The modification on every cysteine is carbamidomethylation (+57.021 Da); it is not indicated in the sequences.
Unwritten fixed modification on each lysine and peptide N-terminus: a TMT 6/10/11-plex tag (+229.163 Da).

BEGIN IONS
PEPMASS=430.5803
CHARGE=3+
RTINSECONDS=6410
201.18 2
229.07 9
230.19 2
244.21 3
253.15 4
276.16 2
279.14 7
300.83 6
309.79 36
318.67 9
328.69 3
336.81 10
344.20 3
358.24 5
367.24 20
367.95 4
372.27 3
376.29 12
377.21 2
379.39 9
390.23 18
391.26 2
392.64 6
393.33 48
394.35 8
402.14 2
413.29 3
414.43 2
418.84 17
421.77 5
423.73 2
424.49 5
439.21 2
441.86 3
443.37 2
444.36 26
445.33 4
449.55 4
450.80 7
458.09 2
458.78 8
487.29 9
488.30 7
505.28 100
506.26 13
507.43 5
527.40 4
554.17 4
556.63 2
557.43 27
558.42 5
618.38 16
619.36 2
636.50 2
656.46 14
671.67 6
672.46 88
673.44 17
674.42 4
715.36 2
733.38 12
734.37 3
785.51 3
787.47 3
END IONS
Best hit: TLLDIDNTR [0.99]
Modifications: only the fixed ones
Elemental formula: C52[13C]4H97N14[15N]O19
Monoisotopic mass: 1288.7190 Da
Precursor error: +0.1 ppm
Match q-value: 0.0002
Organism: Homo sapiens
Measured neutral mass: 1288.719 Da
Explained peaks: y2 at 276.16, y3 at 390.23, y4 at 505.28, y4^2 at 253.15, y5 at 618.38, y5^2 at 309.79, y6 at 733.38, y6^2 at 367.24, b2 at 444.36, b3 at 557.43, b4 at 672.46, b4^2 at 336.81, b5 at 785.51, b5^2 at 393.33, b6^2 at 450.80, y3-18 at 372.27, y4-18 at 487.29, y3 M+1 at 391.26, b2 M+1 at 445.33, y4 M+1 at 506.26, y5 M+1 at 619.36, b4 M+1 at 673.44, y6 M+1 at 734.37

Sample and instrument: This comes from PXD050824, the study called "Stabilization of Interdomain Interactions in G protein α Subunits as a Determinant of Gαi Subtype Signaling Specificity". The sample material stems from Homo sapiens. Proteins were cut into peptides with trypsin. Fragmentation by CID; spectra measured on Orbitrap Fusion. Fragment m/z values are accurate only to about 0.5.